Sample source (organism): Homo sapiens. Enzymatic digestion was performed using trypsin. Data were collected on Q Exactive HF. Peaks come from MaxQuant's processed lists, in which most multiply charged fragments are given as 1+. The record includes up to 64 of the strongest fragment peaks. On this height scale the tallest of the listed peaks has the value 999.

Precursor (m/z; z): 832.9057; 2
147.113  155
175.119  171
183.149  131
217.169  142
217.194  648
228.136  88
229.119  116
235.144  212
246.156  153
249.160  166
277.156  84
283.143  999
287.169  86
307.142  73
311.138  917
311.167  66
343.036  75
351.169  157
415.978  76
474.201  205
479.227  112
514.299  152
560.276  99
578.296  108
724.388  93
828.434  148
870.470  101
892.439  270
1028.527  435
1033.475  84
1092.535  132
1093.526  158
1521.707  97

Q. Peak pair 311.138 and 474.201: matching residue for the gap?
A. A residue mass of 163.063, that of tyrosine (Y), matches the observed gap of 163.063.

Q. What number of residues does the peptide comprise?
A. Residue count: 14.

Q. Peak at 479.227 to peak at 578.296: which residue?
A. The two peaks differ by 99.069; this matches valine (V), residue mass 99.068.

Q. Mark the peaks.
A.
y_1 +K 147.113
y_3 +GM[+15.9949] 351.169
y_4 +Q 479.227
y_5 +V 578.296
y_10 1092.535
b_2 +YF 311.138
b_3 +Y 474.201
y_3-CH4SO 287.169
y_5-CH4SO 514.299
y_8-CH4SO 870.470
a_2 283.143
int. QV 228.136

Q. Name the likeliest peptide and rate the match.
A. YFYVSAEQVVQGM[+15.9949]K [99%]

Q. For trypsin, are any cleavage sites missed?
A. The peptide contains none.